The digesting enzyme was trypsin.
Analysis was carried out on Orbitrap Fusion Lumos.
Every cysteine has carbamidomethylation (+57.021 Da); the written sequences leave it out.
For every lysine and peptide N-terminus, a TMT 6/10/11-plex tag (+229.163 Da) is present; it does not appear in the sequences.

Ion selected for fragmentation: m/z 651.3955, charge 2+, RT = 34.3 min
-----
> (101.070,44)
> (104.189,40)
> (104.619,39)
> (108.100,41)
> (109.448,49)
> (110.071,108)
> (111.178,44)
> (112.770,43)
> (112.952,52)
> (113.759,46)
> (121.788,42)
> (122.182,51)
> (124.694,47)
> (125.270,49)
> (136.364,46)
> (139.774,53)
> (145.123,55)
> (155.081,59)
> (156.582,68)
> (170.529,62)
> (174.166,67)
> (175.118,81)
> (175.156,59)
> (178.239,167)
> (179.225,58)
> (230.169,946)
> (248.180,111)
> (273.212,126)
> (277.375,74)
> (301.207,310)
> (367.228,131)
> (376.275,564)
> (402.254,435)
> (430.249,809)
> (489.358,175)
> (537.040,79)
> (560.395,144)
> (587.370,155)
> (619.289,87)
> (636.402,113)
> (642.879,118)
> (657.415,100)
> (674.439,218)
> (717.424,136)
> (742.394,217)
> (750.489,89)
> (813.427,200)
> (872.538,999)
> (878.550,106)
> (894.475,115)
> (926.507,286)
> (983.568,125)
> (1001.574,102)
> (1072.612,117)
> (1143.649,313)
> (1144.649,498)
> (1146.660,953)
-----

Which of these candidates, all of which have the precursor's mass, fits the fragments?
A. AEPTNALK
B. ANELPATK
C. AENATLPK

The answer is A, AEPTNALK. The b and y ions that match come to 11 for A, 4 for B and 6 for C.

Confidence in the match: high
Fragment annotation: 376.275 is y_1, 489.358 is y_2, 560.395 is y_3, 674.439 is y_4, 872.538 is y_6, 1001.574 is y_7, 301.207 is b_1, 430.249 is b_2, 742.394 is b_5, 813.427 is b_6, 926.507 is b_7, 657.415 is y_4-17, 983.568 is y_7-18, 273.212 is a_1, 402.254 is a_2, 642.879 is precursor-17(2+), 230.169 is whole tag